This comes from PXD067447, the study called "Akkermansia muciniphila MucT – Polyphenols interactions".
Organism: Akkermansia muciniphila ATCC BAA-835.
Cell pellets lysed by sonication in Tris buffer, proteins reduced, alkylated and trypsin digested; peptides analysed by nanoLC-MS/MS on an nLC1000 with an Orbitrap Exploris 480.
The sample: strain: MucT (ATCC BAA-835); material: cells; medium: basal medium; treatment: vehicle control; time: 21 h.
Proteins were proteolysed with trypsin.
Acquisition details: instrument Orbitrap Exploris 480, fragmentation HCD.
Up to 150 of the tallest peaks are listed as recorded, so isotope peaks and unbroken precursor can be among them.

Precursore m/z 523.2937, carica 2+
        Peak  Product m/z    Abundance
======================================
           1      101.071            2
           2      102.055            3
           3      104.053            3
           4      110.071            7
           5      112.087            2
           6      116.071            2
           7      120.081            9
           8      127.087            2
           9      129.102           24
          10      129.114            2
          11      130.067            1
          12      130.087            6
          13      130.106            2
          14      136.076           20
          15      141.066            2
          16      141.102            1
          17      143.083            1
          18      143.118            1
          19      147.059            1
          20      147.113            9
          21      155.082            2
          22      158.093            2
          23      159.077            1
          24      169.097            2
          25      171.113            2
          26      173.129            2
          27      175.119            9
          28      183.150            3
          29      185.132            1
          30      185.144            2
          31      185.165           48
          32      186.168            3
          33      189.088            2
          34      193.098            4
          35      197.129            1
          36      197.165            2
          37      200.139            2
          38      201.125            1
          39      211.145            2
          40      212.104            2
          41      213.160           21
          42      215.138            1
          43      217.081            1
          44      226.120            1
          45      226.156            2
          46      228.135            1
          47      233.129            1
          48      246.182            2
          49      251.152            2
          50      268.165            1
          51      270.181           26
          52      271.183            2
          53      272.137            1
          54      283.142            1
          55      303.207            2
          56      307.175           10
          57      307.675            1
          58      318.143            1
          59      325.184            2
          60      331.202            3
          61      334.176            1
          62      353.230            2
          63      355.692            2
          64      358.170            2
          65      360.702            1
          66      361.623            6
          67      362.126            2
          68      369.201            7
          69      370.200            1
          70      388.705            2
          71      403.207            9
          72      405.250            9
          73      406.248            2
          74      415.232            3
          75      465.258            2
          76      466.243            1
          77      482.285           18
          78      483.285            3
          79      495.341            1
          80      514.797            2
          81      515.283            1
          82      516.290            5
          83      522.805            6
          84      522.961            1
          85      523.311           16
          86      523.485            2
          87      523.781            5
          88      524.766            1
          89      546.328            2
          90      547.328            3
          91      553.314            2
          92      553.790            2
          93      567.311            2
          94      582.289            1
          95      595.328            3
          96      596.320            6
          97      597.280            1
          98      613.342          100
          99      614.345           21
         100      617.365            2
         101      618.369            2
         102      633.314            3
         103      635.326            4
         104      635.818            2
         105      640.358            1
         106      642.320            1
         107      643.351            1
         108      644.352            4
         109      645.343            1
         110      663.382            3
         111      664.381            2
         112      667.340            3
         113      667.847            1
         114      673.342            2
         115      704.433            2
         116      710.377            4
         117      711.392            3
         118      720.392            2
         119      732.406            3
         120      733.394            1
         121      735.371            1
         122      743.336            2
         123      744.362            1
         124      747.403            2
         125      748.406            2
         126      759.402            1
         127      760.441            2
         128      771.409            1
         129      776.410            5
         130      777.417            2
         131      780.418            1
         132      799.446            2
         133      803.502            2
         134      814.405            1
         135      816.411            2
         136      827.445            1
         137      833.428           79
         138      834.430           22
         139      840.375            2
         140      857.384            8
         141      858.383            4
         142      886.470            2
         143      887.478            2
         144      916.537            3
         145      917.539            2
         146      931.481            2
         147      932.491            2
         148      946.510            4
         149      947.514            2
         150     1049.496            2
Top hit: VIGYPIGGNR
Confidence: 0.99
PTMs: none
Elemental formula: C47H76N14O13
Theoretical neutral mass: 1044.5716 Da
Share of listed intensity explained: 57%
Cleavages seen: 7 of 9
Source protein: 2-alkenal reductase (Amuc_0669, B2UPX1)
Measured neutral mass: 1044.573 Da
Labelled peaks: 175.12: y1 | 403.21: y4 | 516.29: y5 | 613.34: y6 | 307.18: y6^2 | 776.41: y7 | 388.71: y7^2 | 833.43: y8 | 946.51: y9 | 213.16: b2 | 270.18: b3 | 158.09: y1-NH3 | 272.14: y2-NH3 | 596.32: y6-NH3 | 415.23: b4-H2O | 185.17: a2 | 143.12: int IG-CO | 171.11: int IG | 183.15: int PI-CO | 211.15: int PI | 228.14: int IGG | 268.17: int PIG | 318.14: int GYP | 325.18: int PIGG | 334.18: int IGY | 112.09: immonium R-NH3 | 129.11: immonium R | 136.08: immonium Y | 186.17: a2 13C | 271.18: b3 13C | 307.68: y6^2 13C | 614.35: y6 13C | 777.42: y7 13C | 834.43: y8 13C | 947.51: y9 13C